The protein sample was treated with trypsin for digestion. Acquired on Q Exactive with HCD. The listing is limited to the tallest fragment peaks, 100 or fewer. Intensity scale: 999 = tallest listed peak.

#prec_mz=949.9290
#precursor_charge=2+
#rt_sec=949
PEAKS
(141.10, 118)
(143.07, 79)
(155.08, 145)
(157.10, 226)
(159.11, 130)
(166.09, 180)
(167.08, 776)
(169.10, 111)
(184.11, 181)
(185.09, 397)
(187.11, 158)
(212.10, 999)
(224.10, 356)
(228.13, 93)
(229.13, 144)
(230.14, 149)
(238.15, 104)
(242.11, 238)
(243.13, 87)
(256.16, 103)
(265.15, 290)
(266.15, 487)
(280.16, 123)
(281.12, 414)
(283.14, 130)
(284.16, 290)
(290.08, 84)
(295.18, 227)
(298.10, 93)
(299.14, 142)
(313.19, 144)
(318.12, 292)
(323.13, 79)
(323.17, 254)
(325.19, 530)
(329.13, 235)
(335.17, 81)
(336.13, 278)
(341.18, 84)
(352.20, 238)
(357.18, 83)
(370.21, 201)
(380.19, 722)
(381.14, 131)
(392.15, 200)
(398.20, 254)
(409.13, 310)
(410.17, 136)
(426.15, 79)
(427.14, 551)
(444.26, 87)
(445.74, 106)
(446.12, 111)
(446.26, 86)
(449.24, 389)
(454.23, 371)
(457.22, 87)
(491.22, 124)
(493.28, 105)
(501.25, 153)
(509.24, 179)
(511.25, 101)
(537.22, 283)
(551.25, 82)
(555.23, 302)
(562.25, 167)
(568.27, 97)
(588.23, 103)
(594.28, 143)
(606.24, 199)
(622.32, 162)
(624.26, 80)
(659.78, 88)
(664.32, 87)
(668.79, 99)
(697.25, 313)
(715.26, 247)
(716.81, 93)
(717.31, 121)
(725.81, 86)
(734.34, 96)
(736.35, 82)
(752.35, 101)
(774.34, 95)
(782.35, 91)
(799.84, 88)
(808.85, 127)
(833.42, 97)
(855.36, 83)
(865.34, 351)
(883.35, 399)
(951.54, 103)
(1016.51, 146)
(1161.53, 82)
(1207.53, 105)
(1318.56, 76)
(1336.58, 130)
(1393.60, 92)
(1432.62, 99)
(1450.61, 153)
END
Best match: EC[+57.0215]HKC[+57.0215]PAPNLEGGPSVF (99%)
Explained intensity: 52%
Measured neutral mass: 1897.843 Da
What each peak is: int(GGP) 212.10; int(PAPN) 380.19; b3 427.14; int(PNL) 325.19; b7 883.35; y4 449.24; int(PNLE) 454.23; int(GPS-H2O) 224.10; b7-H2O 865.34; b5-H2O 697.25; b3-H2O 409.13; b4 555.23; y2 265.15; int(PSV) 284.16; b4-H2O 537.22; b5 715.26; int(GPS) 242.11; int(C[+57.0215]PA) 329.13; y1 166.09; int(PAPNLE) 622.32; b13 1450.61; y10 1016.51; int(GGPS) 299.14; int(APN) 283.14; b11 1336.58; b15-H2O²⁺ 808.85; b13-H2O²⁺ M+1 717.31; b10 1207.53; int(PNLEG) 511.25; b11²⁺ 668.79; b13-H2O 1432.62; int(PNLEGG) 568.27; b14²⁺ 774.34; b13-H2O²⁺ 716.81; b12 1393.60; b11-H2O²⁺ 659.78; int(KC[+57.0215]PA) 457.22; b13²⁺ 725.81; int(GPSV) 341.18; b2 290.08; int(NLE) 357.18; a7 855.36; b11-H2O 1318.56